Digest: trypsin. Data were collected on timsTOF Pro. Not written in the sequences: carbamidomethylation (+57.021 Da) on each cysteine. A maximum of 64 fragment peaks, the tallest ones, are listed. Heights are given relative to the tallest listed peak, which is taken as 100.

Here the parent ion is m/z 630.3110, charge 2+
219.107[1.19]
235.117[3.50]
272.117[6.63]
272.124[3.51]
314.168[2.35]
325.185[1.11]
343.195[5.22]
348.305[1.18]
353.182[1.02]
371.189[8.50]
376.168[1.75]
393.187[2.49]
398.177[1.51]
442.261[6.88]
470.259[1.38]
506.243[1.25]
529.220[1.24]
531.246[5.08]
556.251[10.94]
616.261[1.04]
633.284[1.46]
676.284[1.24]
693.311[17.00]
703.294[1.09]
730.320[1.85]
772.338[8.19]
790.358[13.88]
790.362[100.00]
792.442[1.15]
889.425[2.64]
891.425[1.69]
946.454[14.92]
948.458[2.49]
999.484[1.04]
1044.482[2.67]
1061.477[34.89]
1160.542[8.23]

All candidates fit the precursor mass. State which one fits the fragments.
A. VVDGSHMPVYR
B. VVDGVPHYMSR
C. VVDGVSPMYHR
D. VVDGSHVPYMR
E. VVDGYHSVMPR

B - VVDGVPHYMSR.

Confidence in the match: confident, 99%
Annotated peaks:
393.187,y3+
556.251,y4+
693.311,y5+
790.362,y6+
889.425,y7+
946.454,y8+
1061.477,y9+
531.246,y9++
1160.542,y10+
314.168,b3+
371.189,b4+
470.259,b5+
376.168,y3-NH3+
676.284,y5-NH3+
772.338,y6-H2O+
353.182,b4-H2O+
343.195,a4+
442.261,a5+
235.117,int PH
272.124,int VDG
398.177,int PHY
529.220,int PHYM